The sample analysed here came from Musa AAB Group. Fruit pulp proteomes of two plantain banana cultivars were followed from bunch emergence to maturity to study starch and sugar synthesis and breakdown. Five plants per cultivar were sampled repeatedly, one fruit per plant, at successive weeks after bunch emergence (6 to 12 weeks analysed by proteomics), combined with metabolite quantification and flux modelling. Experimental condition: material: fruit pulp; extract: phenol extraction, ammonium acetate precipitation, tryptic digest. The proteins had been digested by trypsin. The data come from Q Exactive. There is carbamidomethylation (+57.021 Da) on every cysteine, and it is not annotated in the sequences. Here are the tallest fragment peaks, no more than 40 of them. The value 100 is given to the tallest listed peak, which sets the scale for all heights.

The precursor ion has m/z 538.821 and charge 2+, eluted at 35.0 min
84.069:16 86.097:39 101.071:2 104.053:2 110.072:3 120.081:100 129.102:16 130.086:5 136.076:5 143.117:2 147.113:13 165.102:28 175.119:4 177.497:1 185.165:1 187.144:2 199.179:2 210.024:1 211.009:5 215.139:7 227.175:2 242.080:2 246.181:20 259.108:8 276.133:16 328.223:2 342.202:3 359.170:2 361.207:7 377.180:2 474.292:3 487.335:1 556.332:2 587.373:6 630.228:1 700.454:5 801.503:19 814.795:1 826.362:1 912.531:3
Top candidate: FQTLLLDVK (confidence 0.99)
Molecular formula: C51H85N11O14
Backbone bonds with an ion: 7 of 8
Precursor neutral mass: 1075.627 Da
Order not fixed by the main ion series: F1-Q2
Identified fragments:
147.113,y1 +K
246.181,y2 +V
361.207,y3 +D
474.292,y4 +L
587.373,y5 +L
700.454,y6 +L
801.503,y7 +T
276.133,b2 +FQ
377.180,b3 +T
129.102,y1-H2O
130.086,y1-NH3
259.108,b2-NH3
359.170,b3-H2O
187.144,int(TL-CO)
199.179,int(LL-CO)
215.139,int(TL)
227.175,int(LL)
328.223,int(TLL)
342.202,int(LLD)
86.097,imm L/I
101.071,imm Q
120.081,imm F